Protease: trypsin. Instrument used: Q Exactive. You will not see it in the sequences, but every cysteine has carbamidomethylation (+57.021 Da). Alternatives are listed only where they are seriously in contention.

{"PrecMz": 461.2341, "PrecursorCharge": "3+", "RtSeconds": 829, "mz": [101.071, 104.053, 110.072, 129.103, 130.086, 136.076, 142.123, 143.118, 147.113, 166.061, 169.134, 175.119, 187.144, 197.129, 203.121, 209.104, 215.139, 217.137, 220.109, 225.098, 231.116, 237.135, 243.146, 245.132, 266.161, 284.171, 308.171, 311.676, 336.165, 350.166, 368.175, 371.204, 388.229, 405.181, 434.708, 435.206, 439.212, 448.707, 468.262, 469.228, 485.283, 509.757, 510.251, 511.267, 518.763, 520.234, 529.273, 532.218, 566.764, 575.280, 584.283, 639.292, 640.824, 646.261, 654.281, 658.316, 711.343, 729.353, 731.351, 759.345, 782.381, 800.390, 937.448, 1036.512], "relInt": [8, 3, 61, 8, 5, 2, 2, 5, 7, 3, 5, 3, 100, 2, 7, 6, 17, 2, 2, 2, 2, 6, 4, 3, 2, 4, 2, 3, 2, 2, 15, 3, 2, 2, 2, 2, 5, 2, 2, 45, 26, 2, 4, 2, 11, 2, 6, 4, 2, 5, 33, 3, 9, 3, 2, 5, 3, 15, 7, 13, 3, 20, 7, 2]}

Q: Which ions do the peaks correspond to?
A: 147.113 [y1]; 284.171 [y2]; 371.204 [y3]; 529.273 [y5]; 658.316 [y6]; 729.353 [y7]; 800.390 [y8]; 937.448 [y9]; 469.228 [y9 2+]; 1036.512 [y10]; 518.763 [y10 2+]; 584.283 [y11 2+]; 640.824 [y12 2+]; 215.139 [b2]; 129.103 [y1-H2O]; 130.086 [y1-NH3]; 266.161 [y2-H2O]; 511.267 [y5-H2O]; 711.343 [y7-H2O]; 782.381 [y8-H2O]; 509.757 [y10-H2O 2+]; 510.251 [y10-NH3 2+]; 575.280 [y11-H2O 2+]; 197.129 [b2-H2O]; 187.144 [a2]; 203.121 [internal MV-CO]; 209.104 [internal HA]; 217.137 [internal LM-CO]; 225.098 [internal SH]; 231.116 [internal MV]; 237.135 [internal VH]; 245.132 [internal LM]; 308.171 [internal VHA]; 368.175 [internal MVH]; 439.212 [internal MVHA]; 104.053 [Imm-M]; 110.072 [Imm-H]

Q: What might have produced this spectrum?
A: TLMVHAAEGTSHK 99%